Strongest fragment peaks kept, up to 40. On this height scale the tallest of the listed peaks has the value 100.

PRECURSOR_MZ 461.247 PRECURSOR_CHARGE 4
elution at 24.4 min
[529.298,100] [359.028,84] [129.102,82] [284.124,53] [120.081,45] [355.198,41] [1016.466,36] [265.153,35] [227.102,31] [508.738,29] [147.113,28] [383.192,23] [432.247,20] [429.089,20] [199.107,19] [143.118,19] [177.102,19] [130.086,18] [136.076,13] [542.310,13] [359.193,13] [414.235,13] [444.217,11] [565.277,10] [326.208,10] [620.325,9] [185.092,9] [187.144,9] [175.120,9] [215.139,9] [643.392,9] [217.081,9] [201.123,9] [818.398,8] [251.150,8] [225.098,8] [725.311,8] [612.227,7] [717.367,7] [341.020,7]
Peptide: KYIHSEEELAIPEGVK
Chance of being right: 90%
Bond coverage: 7 of 15; Protein match: Ribosomal protein L6 (AA0117_g6418, A0A177DJV1); Residues whose order the peaks leave open: K1-H4, S5-E7, A10-I11, E13-V15
Fragment assignments: 529.298 y(5) | 129.102 y(1)-H2O | 284.124 int(PEG) | 1016.466 b(8) | 265.153 y(5) 2+ | 508.738 b(8) 2+ | 147.113 y(1) | 383.192 int(PEGV) | 432.247 y(4) | 130.086 y(1)-NH3 | 136.076 immonium Y | 542.310 b(4) | 414.235 y(4)-H2O | 444.217 b(7) 2+ | 565.277 b(9) 2+

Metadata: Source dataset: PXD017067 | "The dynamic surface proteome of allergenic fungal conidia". Recorded for this sample: organism: Alternaria alternata; material: resting conidia. The proteins underwent trypsin digestion. What were the spectra measured on? Q Exactive.